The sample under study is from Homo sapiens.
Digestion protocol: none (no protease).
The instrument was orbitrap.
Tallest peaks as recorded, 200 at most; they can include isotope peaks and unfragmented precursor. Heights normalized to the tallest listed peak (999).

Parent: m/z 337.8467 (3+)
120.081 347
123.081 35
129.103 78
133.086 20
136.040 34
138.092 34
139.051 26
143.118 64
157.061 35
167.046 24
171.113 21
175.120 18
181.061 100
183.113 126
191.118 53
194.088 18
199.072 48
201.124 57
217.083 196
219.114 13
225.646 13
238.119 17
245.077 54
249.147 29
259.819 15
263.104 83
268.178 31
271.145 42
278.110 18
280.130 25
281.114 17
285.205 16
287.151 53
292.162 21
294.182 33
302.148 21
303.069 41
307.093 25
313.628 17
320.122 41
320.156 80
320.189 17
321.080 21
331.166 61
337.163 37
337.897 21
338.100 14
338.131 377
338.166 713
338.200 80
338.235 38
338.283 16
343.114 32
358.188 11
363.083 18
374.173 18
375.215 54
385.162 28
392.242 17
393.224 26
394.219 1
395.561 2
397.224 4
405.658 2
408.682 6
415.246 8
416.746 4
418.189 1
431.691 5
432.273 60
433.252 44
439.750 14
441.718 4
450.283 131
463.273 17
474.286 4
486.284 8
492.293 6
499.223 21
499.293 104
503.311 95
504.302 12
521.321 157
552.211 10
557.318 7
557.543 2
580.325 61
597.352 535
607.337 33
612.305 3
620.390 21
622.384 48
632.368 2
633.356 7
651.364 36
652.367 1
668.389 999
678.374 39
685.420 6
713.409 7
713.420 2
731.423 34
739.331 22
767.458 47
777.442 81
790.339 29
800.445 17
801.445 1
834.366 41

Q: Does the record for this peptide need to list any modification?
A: No, there is none to report.

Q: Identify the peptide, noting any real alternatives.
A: DEVAFRKF
Confidence: 0.99

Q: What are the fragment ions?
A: {"294.182": "y(2)", "450.283": "y(3)", "225.646": "y(3)^2", "597.352": "y(4)", "668.389": "y(5)", "767.458": "y(6)", "245.077": "b(2)", "432.273": "y(3)-H2O", "433.252": "y(3)-NH3", "580.325": "y(4)-NH3", "651.364": "y(5)-NH3", "439.750": "y(7)-H2O^2", "217.083": "a(2)", "143.118": "internal VA-CO", "171.113": "internal VA", "191.118": "internal AF-CO", "219.114": "internal AF", "285.205": "internal RK", "375.215": "internal AFR", "474.286": "internal VAFR", "503.311": "internal AFRK", "120.081": "imm(F)", "652.367": "y(5)-NH3 isotope"}